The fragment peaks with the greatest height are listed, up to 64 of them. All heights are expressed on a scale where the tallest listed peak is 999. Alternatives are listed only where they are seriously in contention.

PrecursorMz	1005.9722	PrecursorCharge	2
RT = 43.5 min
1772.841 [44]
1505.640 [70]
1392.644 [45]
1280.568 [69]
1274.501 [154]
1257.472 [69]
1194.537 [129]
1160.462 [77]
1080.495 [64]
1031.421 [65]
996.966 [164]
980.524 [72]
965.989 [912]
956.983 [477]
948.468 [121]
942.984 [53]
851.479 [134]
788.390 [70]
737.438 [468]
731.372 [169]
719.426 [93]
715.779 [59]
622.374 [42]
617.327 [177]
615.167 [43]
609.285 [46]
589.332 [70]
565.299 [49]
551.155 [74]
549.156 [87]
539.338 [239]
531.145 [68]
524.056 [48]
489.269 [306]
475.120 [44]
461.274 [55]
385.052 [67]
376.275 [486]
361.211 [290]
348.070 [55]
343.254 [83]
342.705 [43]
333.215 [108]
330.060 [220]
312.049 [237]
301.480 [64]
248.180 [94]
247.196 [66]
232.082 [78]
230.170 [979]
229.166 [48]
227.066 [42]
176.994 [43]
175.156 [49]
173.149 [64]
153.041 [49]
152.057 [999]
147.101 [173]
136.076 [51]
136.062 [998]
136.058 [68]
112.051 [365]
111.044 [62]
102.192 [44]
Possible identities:
1. [TMT6plex]-MQQNGY[Phospho]ENPTYK[TMT6plex] (confidence 0.99)
Modifications: a TMT 6/10/11-plex tag on the N-terminus, phosphorylation on Y6 and a TMT 6/10/11-plex tag on K12 | Monoisotopic mass: 2009.9324 Da | Precursor error: -1.3 ppm | Share of listed intensity explained: 46% | Bond coverage: 10 of 11 | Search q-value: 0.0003 | Protein match: Amyloid-beta precursor protein (APP, P05067) | Residues: 752-763 | Taxon: Homo sapiens | Stretches of unproven order: P9-T10
Matched peaks: 376.275 [y1], 539.338 [y2], 737.438 [y4], 851.479 [y5], 980.524 [y6], 1280.568 [y8], 361.211 [b1], 489.269 [b2], 617.327 [b3], 731.372 [b4], 788.390 [b5], 1031.421 [b6], 1160.462 [b7], 1274.501 [b8], 622.374 [y3-H2O], 719.426 [y4-H2O], 1505.640 [y10-NH3], 1257.472 [b8-NH3], 333.215 [a1], 461.274 [a2], 589.332 [a3], 956.983 [precursor-H3PO4++], 996.966 [precursor-H2O++], 136.076 [imm Y], 230.170 [intact tag]

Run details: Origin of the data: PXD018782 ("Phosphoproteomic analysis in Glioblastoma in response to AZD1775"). Sample source (organism): Homo sapiens. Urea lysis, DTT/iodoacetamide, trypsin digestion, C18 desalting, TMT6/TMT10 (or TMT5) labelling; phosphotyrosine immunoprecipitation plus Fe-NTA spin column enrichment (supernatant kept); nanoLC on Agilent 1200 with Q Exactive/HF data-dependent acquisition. Conditions of this sample: strain: patient-derived xenograft line GBM84; material: glioblastoma xenograft tumour tissue; health: glioblastoma; method: TMT6plex labelling. The peptides result from digestion with trypsin. Fragmentation by HCD.